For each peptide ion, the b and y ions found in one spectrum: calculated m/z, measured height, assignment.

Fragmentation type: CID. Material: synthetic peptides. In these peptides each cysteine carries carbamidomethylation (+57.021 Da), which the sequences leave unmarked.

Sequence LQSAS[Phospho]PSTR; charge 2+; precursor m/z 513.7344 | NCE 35
175.119=29 <y1>
242.150=58 <b2>
276.167=29 <y2>
329.182=21 <b3>
349.647=8 <y6^2>
363.199=8 <y3>
393.163=4 <y7^2>
400.219=33 <b4>
457.192=29 <y8^2>
460.251=25 <y4>
627.250=33 <y5>
698.287=21 <y6>
751.302=50 <b7>
785.319=100 <y7>
852.350=25 <b8>

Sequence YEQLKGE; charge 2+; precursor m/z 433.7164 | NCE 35
148.060=2 <y1>
205.082=7 <y2>
287.663=2 <y5^2>
293.113=71 <b2>
333.177=15 <y3>
352.185=2 <y6^2>
421.172=18 <b3>
446.261=28 <y4>
534.256=9 <b4>
574.320=100 <y5>
662.351=4 <b5>
703.362=11 <y6>
719.372=4 <b6>

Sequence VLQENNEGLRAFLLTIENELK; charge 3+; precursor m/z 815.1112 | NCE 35
260.197=3 <y2>
341.218=5 <b3>
389.239=2 <y3>
423.732=1 <y7^2>
470.261=4 <b4>
480.274=1 <y8^2>
503.282=18 <y4>
536.816=1 <y9^2>
577.302=11 <b10^2>
584.304=2 <b5>
612.820=15 <b11^2>
632.325=52 <y5>
686.354=25 <b12^2>
698.347=2 <b6>
723.919=20 <y12^2>
742.896=69 <b13^2>
745.409=60 <y6>
780.461=3 <y13^2>
799.438=50 <b14^2>
808.972=2 <y14^2>
827.389=3 <b7>
846.457=74 <y7>
849.962=16 <b15^2>
873.493=4 <y15^2>
884.411=3 <b8>
906.504=5 <b16^2>
930.515=14 <y16^2>
959.541=56 <y8>
971.026=24 <b17^2>
987.536=35 <y17^2>
997.495=4 <b9>
1028.047=6 <b18^2>
1052.058=86 <y18^2>
1072.625=36 <y9>
1092.568=13 <b19^2>
1116.087=100 <y19^2>
1149.110=31 <b20^2>
1153.596=2 <b10>
1172.629=5 <y20^2>
1219.693=8 <y10>
1224.633=3 <b11>
1290.730=4 <y11>
1371.702=5 <b12>
1484.786=3 <b13>
1597.870=1 <b14>

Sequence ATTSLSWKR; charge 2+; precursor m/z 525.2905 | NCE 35
173.092=5 <b2>
175.119=10 <y1>
274.140=1 <b3>
303.214=6 <y2>
345.208=5 <y5^2>
361.172=3 <b4>
388.724=17 <y6^2>
438.235=12 <b8^2>
439.248=100 <y7^2>
474.256=3 <b5>
489.293=42 <y3>
561.288=1 <b6>
576.325=65 <y4>
689.409=24 <y5>
747.367=1 <b7>
776.441=33 <y6>
875.462=1 <b8>
877.489=28 <y7>

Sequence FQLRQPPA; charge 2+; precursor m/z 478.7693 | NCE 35
187.108=16 <y2>
276.134=38 <b2>
284.160=89 <y3>
284.664=9 <y5^2>
337.193=7 <b5^2>
385.719=27 <b6^2>
389.218=9 <b3>
405.235=4 <y7^2>
412.219=7 <y4>
434.245=36 <b7^2>
545.319=14 <b4>
568.320=20 <y5>
673.378=100 <b5>
681.404=70 <y6>
770.431=4 <b6>

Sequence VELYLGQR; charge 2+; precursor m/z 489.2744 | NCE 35
175.119=2 <y1>
229.118=52 <b2>
303.178=4 <y2>
342.202=21 <b3>
360.199=41 <y3>
375.219=10 <y6^2>
439.740=3 <y7^2>
473.283=28 <y4>
505.266=9 <b4>
618.350=21 <b5>
636.346=45 <y5>
675.371=3 <b6>
749.430=100 <y6>
803.430=3 <b7>
878.473=3 <y7>

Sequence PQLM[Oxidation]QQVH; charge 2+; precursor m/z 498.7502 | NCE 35
156.077=46 <y1>
226.119=80 <b2>
255.145=15 <y2>
256.135=4 <y4^2>
329.652=4 <y5^2>
339.203=23 <b3>
383.204=8 <y3>
386.195=2 <y6^2>
450.224=16 <y7^2>
486.238=20 <b4>
511.262=7 <y4>
614.297=8 <b5>
658.298=31 <y5>
742.355=18 <b6>
771.382=100 <y6>
841.424=81 <b7>
899.440=5 <y7>

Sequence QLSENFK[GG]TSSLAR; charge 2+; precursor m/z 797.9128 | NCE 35
242.150=1 <b2>
246.156=9 <y2>
329.182=2 <b3>
359.240=13 <y3>
438.749=2 <y7^2>
446.272=26 <y4>
458.225=3 <b4>
512.283=4 <y8^2>
533.304=56 <y5>
569.304=24 <y9^2>
572.267=3 <b5>
575.280=2 <b9^2>
618.796=4 <b10^2>
633.826=7 <y10^2>
634.352=100 <y6>
675.338=4 <b11^2>
677.341=61 <y11^2>
710.857=6 <b12^2>
719.336=9 <b6>
733.884=16 <y12^2>
876.490=58 <y7>
961.474=12 <b7>
1023.558=33 <y8>
1062.521=4 <b8>
1137.601=24 <y9>
1149.553=6 <b9>
1236.585=4 <b10>
1266.644=6 <y10>
1349.670=3 <b11>
1353.676=25 <y11>
1420.707=9 <b12>
1466.760=1 <y12>

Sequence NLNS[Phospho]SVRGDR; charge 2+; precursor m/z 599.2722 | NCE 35
175.119=10 <y1>
228.134=10 <b2>
301.672=2 <y5^2>
345.188=13 <y6^2>
347.167=14 <y3>
428.687=10 <y7^2>
485.709=33 <y8^2>
503.268=3 <y4>
509.176=12 <b4>
512.216=8 <b9^2>
542.251=100 <y9^2>
689.369=19 <y6>
851.377=9 <b7>
856.367=10 <y7>
908.399=3 <b8>
970.410=4 <y8>
1023.426=35 <b9>

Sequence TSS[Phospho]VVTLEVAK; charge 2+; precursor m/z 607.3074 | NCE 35
189.087=8 <b2>
218.150=9 <y2>
317.218=12 <y3>
330.700=2 <y6^2>
356.085=4 <b3>
380.234=8 <y7^2>
429.768=2 <y8^2>
446.261=32 <y4>
455.154=14 <b4>
513.268=7 <y9^2>
554.222=17 <b5>
556.784=5 <y10^2>
559.345=30 <y5>
655.270=2 <b6>
660.393=97 <y6>
759.461=100 <y7>
768.354=6 <b7>
858.529=14 <y8>
897.396=2 <b8>
996.465=3 <b9>
1025.528=27 <y9>
1067.502=2 <b10>

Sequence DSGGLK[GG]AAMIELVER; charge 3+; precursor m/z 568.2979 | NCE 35
175.119=9 <y1>
203.066=5 <b2>
258.661=2 <y4^2>
304.162=27 <y2>
317.109=4 <b4>
323.182=4 <y5^2>
336.669=1 <b6^2>
372.188=6 <b7^2>
379.724=26 <y6^2>
403.230=73 <y3>
407.706=7 <b8^2>
430.193=19 <b5>
445.244=19 <y7^2>
473.227=26 <b9^2>
480.763=8 <y8^2>
516.314=100 <y4>
529.769=68 <b10^2>
594.290=32 <b11^2>
637.350=46 <y10^2>
645.357=90 <y5>
650.832=79 <b12^2>
672.331=15 <b6>
693.892=11 <y11^2>
700.366=25 <b13^2>
722.403=32 <y12^2>
743.368=12 <b7>
750.914=47 <y13^2>
758.441=39 <y6>
764.887=9 <b14^2>
794.430=2 <y14^2>
814.405=17 <b8>
889.481=7 <y7>
945.446=31 <b9>
960.518=2 <y8>
1031.555=1 <y9>
1058.530=5 <b10>
1187.573=3 <b11>

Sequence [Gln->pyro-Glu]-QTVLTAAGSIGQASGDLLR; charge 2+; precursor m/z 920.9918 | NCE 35
288.203=10 <y2>
312.155=3 <b3>
401.287=46 <y3>
425.239=14 <b4>
458.746=3 <y9^2>
515.288=3 <y10^2>
516.314=27 <y4>
526.287=28 <b5>
558.804=6 <y11^2>
573.336=79 <y5>
587.315=6 <y12^2>
597.324=32 <b6>
622.833=5 <y13^2>
658.352=8 <y14^2>
660.367=100 <y6>
668.361=81 <b7>
708.876=28 <y15^2>
725.383=75 <b8>
731.405=80 <y7>
765.418=38 <y16^2>
812.415=38 <b9>
814.952=9 <y17^2>
859.463=51 <y8>
865.476=16 <y18^2>
916.485=5 <y9>
925.499=15 <b10>
982.520=35 <b11>
1029.569=54 <y10>
1110.579=11 <b12>
1116.601=55 <y11>
1173.622=95 <y12>
1181.616=89 <b13>
1244.659=66 <y13>
1268.648=39 <b14>
1315.696=23 <y14>
1325.670=4 <b15>
1416.744=10 <y15>
1440.697=7 <b16>
1529.828=1 <y16>
1553.781=19 <b17>
1628.897=3 <y17>
1666.865=33 <b18>